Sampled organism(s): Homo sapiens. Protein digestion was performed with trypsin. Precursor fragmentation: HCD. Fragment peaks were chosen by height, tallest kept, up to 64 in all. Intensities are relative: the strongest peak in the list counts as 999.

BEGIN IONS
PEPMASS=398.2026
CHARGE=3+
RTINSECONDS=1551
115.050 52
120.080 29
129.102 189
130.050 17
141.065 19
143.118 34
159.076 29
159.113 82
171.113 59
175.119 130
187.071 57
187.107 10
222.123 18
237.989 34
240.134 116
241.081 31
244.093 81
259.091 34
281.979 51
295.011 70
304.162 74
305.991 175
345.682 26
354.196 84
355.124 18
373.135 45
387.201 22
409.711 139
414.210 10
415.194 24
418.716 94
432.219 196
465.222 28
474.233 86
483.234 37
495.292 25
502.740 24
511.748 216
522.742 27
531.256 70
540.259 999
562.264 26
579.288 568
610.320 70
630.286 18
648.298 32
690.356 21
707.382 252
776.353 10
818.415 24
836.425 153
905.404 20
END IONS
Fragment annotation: 115.05: internal-GG, 120.08: F immonium, 143.12: a2, 159.08: internal-GE-CO, 171.11: b2, 175.12: y1, 187.07: internal-GE, 241.08: internal-EE-H2O, 244.09: internal-GGE, 259.09: internal-EE, 304.16: y2, 345.68: y5-NH3^2, 354.20: y5^2, 373.14: internal-GGEE, 409.71: y6-H2O^2, 414.21: y3-H2O, 415.19: y3-NH3, 418.72: y6^2, 432.22: y3, 474.23: y7-H2O^2, 483.23: y7^2, 502.74: y8-H2O^2, 511.75: y8^2, 531.26: y9-H2O^2, 540.26: y9^2, 562.26: y4-NH3, 579.29: y4, 690.36: y5-NH3, 707.38: y5, 818.42: y6-H2O, 836.43: y6
Best candidate: LGGEEKFQER
Reliability: 0.99
Precursor error: -2.0 ppm; Share of listed intensity explained: 78%; Source protein: HEAT repeat-containing protein 1 (HEATR1, Q9H583); Location: 2031-2040; Organism: Homo sapiens